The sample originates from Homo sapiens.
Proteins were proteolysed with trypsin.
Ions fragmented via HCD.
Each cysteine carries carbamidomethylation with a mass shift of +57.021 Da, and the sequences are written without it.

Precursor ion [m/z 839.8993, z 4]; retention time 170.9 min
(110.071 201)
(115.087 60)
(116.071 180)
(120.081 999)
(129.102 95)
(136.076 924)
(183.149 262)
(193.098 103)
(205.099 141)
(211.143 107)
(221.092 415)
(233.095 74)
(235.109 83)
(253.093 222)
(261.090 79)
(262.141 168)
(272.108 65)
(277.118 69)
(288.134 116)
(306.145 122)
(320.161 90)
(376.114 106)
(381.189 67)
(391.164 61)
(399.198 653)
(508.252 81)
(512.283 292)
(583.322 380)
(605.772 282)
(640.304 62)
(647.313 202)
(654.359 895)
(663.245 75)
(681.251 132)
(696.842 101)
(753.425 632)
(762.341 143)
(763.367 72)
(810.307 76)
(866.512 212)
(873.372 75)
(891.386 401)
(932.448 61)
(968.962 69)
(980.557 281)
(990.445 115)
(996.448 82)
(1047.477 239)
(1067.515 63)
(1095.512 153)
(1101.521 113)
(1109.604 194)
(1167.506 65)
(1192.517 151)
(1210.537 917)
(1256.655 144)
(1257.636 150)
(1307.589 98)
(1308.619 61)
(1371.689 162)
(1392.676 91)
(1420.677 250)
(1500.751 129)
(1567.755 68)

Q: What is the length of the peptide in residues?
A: Residues: 29.

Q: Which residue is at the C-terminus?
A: Lysine, symbol K.

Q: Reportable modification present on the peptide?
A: No modifications to list.

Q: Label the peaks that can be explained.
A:
262.141: y2 +DK
399.198: y3 +H
512.283: y4 +I
583.322: y5 +A
654.359: y6 +A
753.425: y7 +V
866.512: y8 +L
980.557: y9 +N
1109.604: y10 +E
1256.655: y11 +F
1371.689: y12 +D
1500.751: y13 +E
968.962: y17++
221.092: b2 +YG
320.161: b3 +V
996.448: b8
1095.512: b9 +V
1210.537: b10 +D
605.772: b10++
1307.589: b11 +P
1420.677: b12 +I
1567.755: b13 +F
129.102: y1-H2O
381.189: y3-H2O
1192.517: b10-H2O
193.098: a2
1067.515: a9
1392.676: a12
183.149: internal PI-CO
205.099: internal FG
211.143: internal PI
233.095: internal TM
253.093: internal HD
261.090: internal ME
277.118: internal FE
288.134: internal FGT-H2O
306.145: internal FGT
391.164: internal FEN
110.071: Imm-H
120.081: Imm-F
136.076: Imm-Y

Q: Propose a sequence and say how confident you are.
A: YGVEDFREVDPIFGTMEDFENLVAAIHDK (prob. 0.99)